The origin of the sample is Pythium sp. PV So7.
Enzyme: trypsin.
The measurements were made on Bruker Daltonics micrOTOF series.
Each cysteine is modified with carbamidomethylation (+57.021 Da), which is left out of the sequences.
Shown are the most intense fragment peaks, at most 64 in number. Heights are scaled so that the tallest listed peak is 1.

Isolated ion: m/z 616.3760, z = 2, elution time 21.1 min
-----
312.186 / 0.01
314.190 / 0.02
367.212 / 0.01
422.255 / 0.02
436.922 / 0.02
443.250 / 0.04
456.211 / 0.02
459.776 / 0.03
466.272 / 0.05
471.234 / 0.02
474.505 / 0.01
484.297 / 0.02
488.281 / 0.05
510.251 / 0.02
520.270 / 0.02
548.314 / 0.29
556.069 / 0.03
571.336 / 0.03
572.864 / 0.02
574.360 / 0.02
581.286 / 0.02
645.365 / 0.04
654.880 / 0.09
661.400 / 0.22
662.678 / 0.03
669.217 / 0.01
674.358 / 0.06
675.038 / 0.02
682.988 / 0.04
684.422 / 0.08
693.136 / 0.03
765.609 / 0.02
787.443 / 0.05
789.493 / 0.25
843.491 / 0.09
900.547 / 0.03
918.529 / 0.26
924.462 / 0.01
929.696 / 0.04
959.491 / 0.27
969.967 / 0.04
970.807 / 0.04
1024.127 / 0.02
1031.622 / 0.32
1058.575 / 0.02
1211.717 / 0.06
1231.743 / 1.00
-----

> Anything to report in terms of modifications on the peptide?
None to report.

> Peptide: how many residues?
Peptide length = 10 residues.

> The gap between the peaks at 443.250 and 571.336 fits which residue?
The distance between the peaks is 128.086, which fits the residue mass of lysine (K), 128.095.

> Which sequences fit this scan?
{"SLIEKLPYIR": "firm, 99%"}

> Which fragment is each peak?
443.250 b(4), 459.776 y(7)^2, 548.314 y(4), 571.336 b(5), 572.864 y(9)^2, 661.400 y(5), 684.422 b(6), 789.493 y(6), 900.547 y(7)-H2O, 918.529 y(7), 1031.622 y(8)

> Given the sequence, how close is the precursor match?
The calculated m/z equals 616.3741; accordingly, the error equals +3.1 ppm.

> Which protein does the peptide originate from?
Elicitin-like protein (P43SY_001929, A0AAD5MAG7, Pythium insidiosum), residues 78 to 87.

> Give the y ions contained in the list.
y4, y5, y6, y7, y8 and y9.

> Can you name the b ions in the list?
b4, b5 and b6.